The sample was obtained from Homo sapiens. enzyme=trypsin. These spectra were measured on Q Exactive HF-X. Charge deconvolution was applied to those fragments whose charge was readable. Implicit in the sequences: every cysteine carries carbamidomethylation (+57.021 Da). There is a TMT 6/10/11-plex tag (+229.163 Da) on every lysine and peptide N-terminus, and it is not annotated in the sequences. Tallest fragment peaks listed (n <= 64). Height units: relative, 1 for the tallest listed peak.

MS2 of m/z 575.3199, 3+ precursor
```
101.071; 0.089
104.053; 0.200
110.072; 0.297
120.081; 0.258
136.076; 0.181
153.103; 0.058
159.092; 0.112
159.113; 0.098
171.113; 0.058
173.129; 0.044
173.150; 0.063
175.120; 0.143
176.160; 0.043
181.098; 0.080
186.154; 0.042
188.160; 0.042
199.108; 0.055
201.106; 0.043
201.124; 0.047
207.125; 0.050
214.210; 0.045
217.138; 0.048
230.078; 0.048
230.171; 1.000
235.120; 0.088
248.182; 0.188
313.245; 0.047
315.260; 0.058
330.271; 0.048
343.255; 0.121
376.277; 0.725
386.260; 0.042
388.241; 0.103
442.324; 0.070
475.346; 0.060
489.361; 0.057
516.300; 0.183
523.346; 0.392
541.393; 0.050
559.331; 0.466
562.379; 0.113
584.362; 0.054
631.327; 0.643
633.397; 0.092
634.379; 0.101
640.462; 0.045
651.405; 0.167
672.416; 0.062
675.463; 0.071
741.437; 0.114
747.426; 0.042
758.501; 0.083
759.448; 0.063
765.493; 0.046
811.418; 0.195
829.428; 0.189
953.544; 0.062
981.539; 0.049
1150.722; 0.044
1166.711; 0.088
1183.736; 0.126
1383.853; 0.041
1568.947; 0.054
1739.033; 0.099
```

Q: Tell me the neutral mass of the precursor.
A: With 1.00728 as the proton mass, (m/z − 1.00728) × 3 = 1722.938 Da.

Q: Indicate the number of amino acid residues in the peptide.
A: Residue count: 11.

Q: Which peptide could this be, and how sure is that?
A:
#1 SAQDPTMLQFK 99%

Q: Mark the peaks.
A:
* 230.171 = tag ion
* 376.277 = y1+
* 631.327 = b4+
* 523.346 = y2+
* 120.081 = imm(F)
* 104.053 = imm(M)
* 811.418 = b6-H2O+
* 829.428 = b6+
* 516.300 = b3+
* 651.405 = y3+
* 388.241 = b2+
* 634.379 = y3-NH3+
* 633.397 = y3-H2O+
* 101.071 = imm(Q)

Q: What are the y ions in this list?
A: y1, y2 and y3.

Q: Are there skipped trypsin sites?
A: Zero.